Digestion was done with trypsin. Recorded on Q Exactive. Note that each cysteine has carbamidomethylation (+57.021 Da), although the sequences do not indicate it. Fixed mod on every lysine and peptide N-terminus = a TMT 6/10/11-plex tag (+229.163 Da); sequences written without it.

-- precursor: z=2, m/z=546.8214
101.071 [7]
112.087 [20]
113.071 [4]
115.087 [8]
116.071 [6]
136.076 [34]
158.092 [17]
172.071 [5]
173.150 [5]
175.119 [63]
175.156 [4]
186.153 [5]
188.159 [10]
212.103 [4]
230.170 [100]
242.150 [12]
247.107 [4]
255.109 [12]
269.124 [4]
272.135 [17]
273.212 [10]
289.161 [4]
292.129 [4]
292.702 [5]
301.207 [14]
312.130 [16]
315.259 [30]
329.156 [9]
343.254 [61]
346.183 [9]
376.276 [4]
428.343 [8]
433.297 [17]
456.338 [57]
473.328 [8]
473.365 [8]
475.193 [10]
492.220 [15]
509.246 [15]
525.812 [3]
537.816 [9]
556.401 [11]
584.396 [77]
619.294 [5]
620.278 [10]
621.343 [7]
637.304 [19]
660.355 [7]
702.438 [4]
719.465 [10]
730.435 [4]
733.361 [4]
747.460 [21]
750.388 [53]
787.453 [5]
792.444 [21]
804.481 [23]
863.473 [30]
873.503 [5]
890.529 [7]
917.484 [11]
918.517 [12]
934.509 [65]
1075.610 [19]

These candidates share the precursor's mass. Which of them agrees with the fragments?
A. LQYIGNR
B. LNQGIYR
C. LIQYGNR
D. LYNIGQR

C, sequence LIQYGNR.

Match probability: 99%
Labelled peaks: y1 +R = 175.119, y2 +N = 289.161, y3 +G = 346.183, y4 +Y = 509.246, y5 +Q = 637.304, y6 +I = 750.388, b1 +L = 343.254, b2 +I = 456.338, b3 +Q = 584.396, b4 +Y = 747.460, b5 +G = 804.481, b6 +N = 918.517, y1-NH3 = 158.092, y2-NH3 = 272.135, y3-NH3 = 329.156, y4-NH3 = 492.220, y5-NH3 = 620.278, y6-NH3 = 733.361, b4-NH3 = 730.435, b5-NH3 = 787.453, a1 = 315.259, a2 = 428.343, a3 = 556.401, a4 = 719.465, a6 = 890.529, precursor-H2O++ = 537.816, GN internal = 172.071, IQ internal = 242.150, QY internal = 292.129, immonium Q = 101.071, immonium R-NH3 = 112.087, immonium Y = 136.076, whole tag = 230.170